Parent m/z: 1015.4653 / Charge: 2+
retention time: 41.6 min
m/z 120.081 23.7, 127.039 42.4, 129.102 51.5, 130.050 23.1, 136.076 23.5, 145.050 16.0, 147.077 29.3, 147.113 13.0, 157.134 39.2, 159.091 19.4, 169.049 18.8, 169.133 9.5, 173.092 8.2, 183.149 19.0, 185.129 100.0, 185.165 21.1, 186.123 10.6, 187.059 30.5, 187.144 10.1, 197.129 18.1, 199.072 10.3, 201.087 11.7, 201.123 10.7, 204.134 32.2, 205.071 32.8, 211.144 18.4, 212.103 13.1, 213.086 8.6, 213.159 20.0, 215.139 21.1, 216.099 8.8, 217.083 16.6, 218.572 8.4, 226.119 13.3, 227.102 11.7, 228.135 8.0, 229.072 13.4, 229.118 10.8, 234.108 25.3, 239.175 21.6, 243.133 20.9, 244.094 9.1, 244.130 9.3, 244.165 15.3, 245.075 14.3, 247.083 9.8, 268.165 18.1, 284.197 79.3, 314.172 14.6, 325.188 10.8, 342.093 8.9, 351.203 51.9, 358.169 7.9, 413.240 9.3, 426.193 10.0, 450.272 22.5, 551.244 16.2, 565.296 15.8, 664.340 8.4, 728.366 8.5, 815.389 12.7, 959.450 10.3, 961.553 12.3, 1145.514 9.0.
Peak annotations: 120.081 [immonium F], 129.102 [y1-18], 136.076 [immonium Y], 147.113 [y1], 157.134 [a2], 185.129 [b2], 186.123 [y2-18], 204.134 [y2], 244.094 [internal EGG], 284.197 [b3], 351.203 [y3], 450.272 [y4], 565.296 [y5], 728.366 [y6], 815.389 [y7], 959.450 [y9], 1145.514 [y11]
Putative peptide: ALVIEDDEEGGSSYDVFGK (prob. 99%)
Chemical formula: C88H132N20O35
Calculated mass: 2028.9164 Da
Error: -0.2 ppm
Explained intensity: 41%
Backbone bonds with an ion: 11 of 18
Precursor neutral mass: 2028.916 Da

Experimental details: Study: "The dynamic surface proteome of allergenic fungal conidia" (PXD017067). Conditions of this sample: organism: Alternaria alternata; material: resting conidia. Digestion of the proteins employed trypsin. Instrument of acquisition: Q Exactive.